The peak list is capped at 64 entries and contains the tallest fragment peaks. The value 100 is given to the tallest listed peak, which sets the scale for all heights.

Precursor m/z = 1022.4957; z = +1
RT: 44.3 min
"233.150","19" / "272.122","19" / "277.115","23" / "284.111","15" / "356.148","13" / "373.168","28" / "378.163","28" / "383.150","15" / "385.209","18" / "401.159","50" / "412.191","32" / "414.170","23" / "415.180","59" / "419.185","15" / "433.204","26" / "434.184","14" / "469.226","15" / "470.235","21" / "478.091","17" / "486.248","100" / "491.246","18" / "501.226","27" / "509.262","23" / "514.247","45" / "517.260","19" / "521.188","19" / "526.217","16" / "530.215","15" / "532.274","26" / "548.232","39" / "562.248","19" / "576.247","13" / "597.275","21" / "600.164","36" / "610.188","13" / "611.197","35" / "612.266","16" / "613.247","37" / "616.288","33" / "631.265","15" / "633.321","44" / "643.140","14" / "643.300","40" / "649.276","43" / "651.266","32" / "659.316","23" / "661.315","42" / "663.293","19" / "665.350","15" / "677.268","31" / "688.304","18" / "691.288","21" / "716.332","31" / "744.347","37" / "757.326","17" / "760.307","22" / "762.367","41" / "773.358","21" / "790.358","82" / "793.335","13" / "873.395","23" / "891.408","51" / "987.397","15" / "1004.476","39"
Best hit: IEDGVFETL
How sure: 0.99
Not ruled out: none
Monoisotopic mass: 1021.4968 Da
Mass error: -8.2 ppm
Matched intensity: 44%
Cleavages seen: 6 of 8
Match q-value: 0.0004
Organism: Homo sapiens
Precursor neutral mass: 1021.488 Da
What each peak is:
233.150	y2+
272.122	int(DGV)
378.163	int(FET)
401.159	int(EDGV)
415.180	b4+
419.185	int(DGVF)
433.204	int(GVFE)
486.248	a5+
491.246	y4-H2O+
509.262	y4+
514.247	b5+
633.321	a6+
643.300	b6-H2O+
661.315	b6+
665.350	y6+
762.367	y7-H2O+
790.358	b7+
873.395	b8-H2O+
891.408	b8+
1004.476	parent-H2O+

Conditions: The sample was sourced from Homo sapiens. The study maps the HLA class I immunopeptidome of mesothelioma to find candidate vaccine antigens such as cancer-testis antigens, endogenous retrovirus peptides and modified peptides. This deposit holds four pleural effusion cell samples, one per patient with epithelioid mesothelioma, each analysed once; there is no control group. The sample: material: pleural effusion cells; clinical group: epithelioid malignant pleural mesothelioma; extract: HLA class I peptides (W6/32 immunoprecipitation). These peptides were analyzed without prior protease digestion. The mass spectrometer was Bruker Daltonics timsTOF series.